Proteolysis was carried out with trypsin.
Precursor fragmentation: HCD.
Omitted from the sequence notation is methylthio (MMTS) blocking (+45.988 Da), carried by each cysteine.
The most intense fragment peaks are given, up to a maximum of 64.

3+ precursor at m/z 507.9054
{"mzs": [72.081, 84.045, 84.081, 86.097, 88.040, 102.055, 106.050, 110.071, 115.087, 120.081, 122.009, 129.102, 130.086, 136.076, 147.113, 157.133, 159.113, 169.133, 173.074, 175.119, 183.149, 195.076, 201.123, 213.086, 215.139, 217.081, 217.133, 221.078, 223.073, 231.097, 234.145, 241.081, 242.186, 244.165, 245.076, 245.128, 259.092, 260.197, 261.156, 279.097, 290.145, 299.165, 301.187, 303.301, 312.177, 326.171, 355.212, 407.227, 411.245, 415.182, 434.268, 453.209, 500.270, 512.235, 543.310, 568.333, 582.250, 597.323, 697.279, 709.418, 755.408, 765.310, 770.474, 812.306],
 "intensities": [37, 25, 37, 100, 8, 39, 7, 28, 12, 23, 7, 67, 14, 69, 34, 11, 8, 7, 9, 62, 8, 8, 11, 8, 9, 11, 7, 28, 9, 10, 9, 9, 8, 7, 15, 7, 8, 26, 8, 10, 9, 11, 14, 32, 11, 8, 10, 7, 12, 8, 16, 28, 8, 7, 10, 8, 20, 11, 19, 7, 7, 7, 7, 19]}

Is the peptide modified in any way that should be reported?
No.

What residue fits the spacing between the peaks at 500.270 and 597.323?
The peaks are 97.053 apart, matching proline (P) with residue mass 97.053.

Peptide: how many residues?
Its length is 12 residues.

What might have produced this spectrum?
1) IKEEPLDDEYDR, probability 0.99

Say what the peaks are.
84.045: immonium E-H2O, 84.081: immonium K-NH3, 86.097: immonium L/I, 88.040: immonium D, 102.055: immonium E, 136.076: immonium Y, 175.119: y1, 242.186: b2, 290.145: y2, 299.165: b5++, 326.171: int. PLD, 453.209: y3, 500.270: b4, 582.250: y4, 597.323: b5, 697.279: y5, 812.306: y6